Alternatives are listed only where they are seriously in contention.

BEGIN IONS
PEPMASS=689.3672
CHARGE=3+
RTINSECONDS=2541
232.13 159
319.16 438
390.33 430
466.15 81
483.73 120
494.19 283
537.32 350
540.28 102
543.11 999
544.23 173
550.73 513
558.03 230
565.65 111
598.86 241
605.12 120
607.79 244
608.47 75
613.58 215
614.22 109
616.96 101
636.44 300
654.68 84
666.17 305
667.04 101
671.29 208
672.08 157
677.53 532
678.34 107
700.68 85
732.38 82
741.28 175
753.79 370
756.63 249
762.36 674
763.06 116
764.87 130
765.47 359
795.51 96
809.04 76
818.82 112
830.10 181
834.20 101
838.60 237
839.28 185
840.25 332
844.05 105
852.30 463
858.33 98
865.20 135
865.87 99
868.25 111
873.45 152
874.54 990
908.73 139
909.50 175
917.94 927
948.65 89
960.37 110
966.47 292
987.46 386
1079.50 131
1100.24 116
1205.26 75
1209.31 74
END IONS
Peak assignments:
232.13,y(2)+
319.16,y(3)+
390.33,y(4)+
537.32,y(5)+
666.17,y(6)+
795.51,y(7)+
852.30,y(8)+
966.47,y(9)+
483.73,y(9)++
1079.50,y(10)+
540.28,y(10)++
613.58,y(11)++
762.36,y(14)++
543.11,b(5)+
741.28,b(7)+
840.25,b(8)+
987.46,b(9)+
494.19,b(9)++
550.73,b(10)++
607.79,b(11)++
636.44,b(12)++
700.68,b(13)++
765.47,b(14)++
874.54,b(16)++
917.94,b(17)++
834.20,y(8)-H2O+
1209.31,y(11)-NH3+
598.86,b(11)-H2O++
544.23,b(5)+ 13C
667.04,y(6)+ 13C
Putative IDs:
* KIMAVPTVFLNGEEFASGR | 99%
Chemical formula: C93H148N24O27S
Theoretical neutral mass: 2065.0666 Da
Backbone bonds with an ion: 12 of 18
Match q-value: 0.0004
Protein: Alkyl hydroperoxide reductase subunit F (C8U37_1082, A0A2T5IKS9)
Location: 166-184
Species: Trichococcus patagoniensis

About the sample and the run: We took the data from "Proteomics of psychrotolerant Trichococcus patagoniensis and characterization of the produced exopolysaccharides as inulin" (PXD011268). The sample is from Trichococcus patagoniensis. Sample details: strain: DSM 18806T; material: cells; treatment: growth at 0 °C; extract: French press lysate, in-gel tryptic digest; fraction: gel slice b. The digestion used trypsin. Spectra from LTQ Orbitrap, fragmentation method CID. Fragments were measured at unit resolution, so match them within 0.5 m/z.